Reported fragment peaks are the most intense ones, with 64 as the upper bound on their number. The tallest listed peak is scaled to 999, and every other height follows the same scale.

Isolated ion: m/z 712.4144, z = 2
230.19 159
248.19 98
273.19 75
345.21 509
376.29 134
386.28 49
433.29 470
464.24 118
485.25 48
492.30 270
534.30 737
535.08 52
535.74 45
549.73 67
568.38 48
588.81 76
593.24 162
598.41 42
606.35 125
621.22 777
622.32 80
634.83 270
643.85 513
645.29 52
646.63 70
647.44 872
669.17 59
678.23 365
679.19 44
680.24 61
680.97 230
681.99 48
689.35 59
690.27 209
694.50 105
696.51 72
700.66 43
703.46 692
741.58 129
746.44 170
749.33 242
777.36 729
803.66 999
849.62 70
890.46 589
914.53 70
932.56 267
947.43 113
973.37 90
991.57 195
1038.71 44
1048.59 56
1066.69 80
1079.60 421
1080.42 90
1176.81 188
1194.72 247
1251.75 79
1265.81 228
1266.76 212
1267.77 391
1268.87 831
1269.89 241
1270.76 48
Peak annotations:
  345.21 b1
  376.29 y1
  433.29 y2
  464.24 a2
  492.30 b2
  534.30 y3
  593.24 a3
  621.22 b3
  622.32 b3+i
  647.44 y4
  678.23 b4
  679.19 b4+i
  703.46 precursor-H2O²⁺
  746.44 y5
  777.36 b5
  803.66 y6
  890.46 b6
  914.53 y7-H2O
  932.56 y7
  991.57 b7
  1048.59 b8
  1079.60 y8
  1080.42 y8+i
Top candidate: [+229.1629]-N[+0.9840]FEGVLTGK[+229.1629], very strong
PTMs: a TMT 6/10/11-plex tag on the N-terminus, deamidation on N1 and a TMT 6/10/11-plex tag on K9 | Molecular formula: C59[13C]8H108N12[15N]2O19 | Calculated monoisotopic mass: 1422.8124 Da | Precursor error: +1.3 ppm | Intensity explained: 60% | Bond coverage: 8 of 8 | Precursor neutral mass: 1422.814 Da | Order not shown by the fragments: none

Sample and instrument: The analysed material came from Paratrimastix pyriformis. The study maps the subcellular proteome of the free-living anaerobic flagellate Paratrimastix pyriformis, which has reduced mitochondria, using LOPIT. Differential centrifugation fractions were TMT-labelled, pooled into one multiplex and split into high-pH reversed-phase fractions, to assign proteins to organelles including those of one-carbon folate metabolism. Digest: trypsin. Acquisition: CID on Orbitrap Fusion. Fragment m/z values are accurate only to about 0.5.